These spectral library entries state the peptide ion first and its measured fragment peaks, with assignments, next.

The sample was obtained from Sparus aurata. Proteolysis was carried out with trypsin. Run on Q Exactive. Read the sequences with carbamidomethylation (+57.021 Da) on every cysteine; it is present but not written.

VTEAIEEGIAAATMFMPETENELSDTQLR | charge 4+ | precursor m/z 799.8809
226.12 (782)
227.10 (1946) "internal-PE"
231.10 (1017) "internal-TE"
233.09 (743) "internal-TM"
244.09 (2091) "internal-EN"
251.12 (1152) "internal-MF-CO"
276.13 (1444)
279.11 (739) "internal-MF"
288.20 (853) "y2"
302.13 (997) "internal-TEA"
310.14 (1324) "internal-PET-H2O"
312.15 (1178) "b3-H2O"
328.15 (1239) "internal-PET"
330.16 (659) "b3"
363.18 (3764)
374.13 (1047)
380.16 (873) "internal-TMF"
391.16 (1246)
401.20 (1794) "b4"
416.26 (726) "y3"
420.12 (1476)
457.19 (829) "internal-PETE"
476.27 (2680)
507.26 (1069)
514.28 (1263) "b5"
517.31 (3801) "y4"
542.78 (770)
548.18 (693)
559.32 (676)
571.23 (774) "internal-PETEN"
581.31 (793)
589.35 (2160)
596.85 (2142)
597.35 (2971)
632.33 (2463) "y5"
663.20 (2712)
667.87 (812)
700.27 (1578) "internal-PETENE"
702.44 (2553)
719.36 (9999) "y6"
734.24 (2715)
757.35 (1324) "y13-H2O^2"
757.85 (1450) "y13-NH3^2"
766.36 (3576) "y13^2"
811.38 (686) "b8-H2O"
829.39 (2259) "b8"
832.45 (5790) "y7"
865.50 (3015)
897.30 (1000)
936.54 (2298)
942.47 (1474) "b9"
961.49 (1687) "y8"
1013.51 (1651) "b10"
1051.56 (4196)
1075.53 (2427) "y9"
1084.55 (923) "b11"
1162.59 (803)
1179.62 (823)
1204.57 (887) "y10"
1305.62 (1661) "y11"
1334.74 (1096)
1434.66 (713) "y12"
1514.69 (934) "y13-NH3"
1531.72 (3798) "y13"
Certainty: 0.99